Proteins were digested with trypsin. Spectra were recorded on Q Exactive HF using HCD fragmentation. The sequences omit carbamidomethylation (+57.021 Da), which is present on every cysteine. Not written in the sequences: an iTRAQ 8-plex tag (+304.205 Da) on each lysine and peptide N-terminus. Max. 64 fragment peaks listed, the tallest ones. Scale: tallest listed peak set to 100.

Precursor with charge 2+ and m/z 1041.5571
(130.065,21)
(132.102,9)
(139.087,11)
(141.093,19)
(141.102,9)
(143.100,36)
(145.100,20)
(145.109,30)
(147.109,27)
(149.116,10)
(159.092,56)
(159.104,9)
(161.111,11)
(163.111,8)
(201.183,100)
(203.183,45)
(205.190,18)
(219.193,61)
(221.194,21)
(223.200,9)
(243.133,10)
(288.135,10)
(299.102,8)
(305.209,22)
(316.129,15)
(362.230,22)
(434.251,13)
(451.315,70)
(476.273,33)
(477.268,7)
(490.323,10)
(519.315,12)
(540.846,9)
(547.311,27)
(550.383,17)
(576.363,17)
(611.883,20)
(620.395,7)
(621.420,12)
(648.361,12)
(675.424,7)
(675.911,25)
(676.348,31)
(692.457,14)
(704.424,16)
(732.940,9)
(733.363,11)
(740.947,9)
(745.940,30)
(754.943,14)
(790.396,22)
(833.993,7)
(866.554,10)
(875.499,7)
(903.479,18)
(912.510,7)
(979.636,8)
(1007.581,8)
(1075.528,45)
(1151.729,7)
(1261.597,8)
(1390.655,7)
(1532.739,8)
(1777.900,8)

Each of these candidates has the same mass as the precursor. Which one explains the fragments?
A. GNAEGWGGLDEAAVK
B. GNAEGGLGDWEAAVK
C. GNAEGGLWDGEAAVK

Option B, GNAEGGLGDWEAAVK. Matching the b and y ions to the spectrum gives 11 for A, 15 for B and 13 for C.

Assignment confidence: 99%
Matched peaks:
  451.32 y1+
  550.38 y2+
  621.42 y3+
  692.46 y4+
  1007.58 y6+
  362.23 b1+
  476.27 b2+
  547.31 b3+
  676.35 b4+
  733.36 b5+
  790.40 b6+
  903.48 b7+
  1075.53 b9+
  1261.60 b10+
  1390.66 b11+
  1532.74 b13+
  675.42 y4-NH3+
  519.32 a3+
  648.36 a4+
  159.09 immonium W
  305.21 tag ion